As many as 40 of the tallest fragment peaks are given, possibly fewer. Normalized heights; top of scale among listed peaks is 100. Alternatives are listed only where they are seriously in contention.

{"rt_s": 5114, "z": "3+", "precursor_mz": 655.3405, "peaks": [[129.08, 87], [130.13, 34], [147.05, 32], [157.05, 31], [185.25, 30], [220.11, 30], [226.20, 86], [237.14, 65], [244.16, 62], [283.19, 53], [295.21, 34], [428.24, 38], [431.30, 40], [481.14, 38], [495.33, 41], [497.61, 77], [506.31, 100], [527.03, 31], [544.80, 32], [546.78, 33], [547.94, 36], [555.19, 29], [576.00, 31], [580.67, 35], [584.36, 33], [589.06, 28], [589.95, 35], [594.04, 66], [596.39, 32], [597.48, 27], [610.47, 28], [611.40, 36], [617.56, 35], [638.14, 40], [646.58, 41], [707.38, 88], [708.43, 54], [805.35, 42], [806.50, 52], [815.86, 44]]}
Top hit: VHDELPSPGKVPLS[Phospho]PSPK
Certainty: medium
Not ruled out: VHDELPSPGKVPLSPS[Phospho]PK (very low)
The doubt is over which residue is modified.
Taxon: Saccharomyces cerevisiae
Ions assigned, assuming the first: 147.05: y1 +K | 244.16: y2 +P | 428.24: y4 +PS | 805.35: y7 +PLS[Phospho] | 594.04: y11^2+ | 237.14: b2 +VH | 481.14: b4 +DE | 129.08: y1-H2O | 226.20: y2-H2O | 610.47: y6-H3PO4 | 707.38: y7-H3PO4 | 806.50: y8-H3PO4 | 220.11: b2-NH3

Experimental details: The sample was sourced from Saccharomyces cerevisiae. Peptides were generated by digestion with trypsin. Mass spectrometer used: Orbitrap Fusion Lumos. Expect fragment mass errors of up to 0.5 m/z.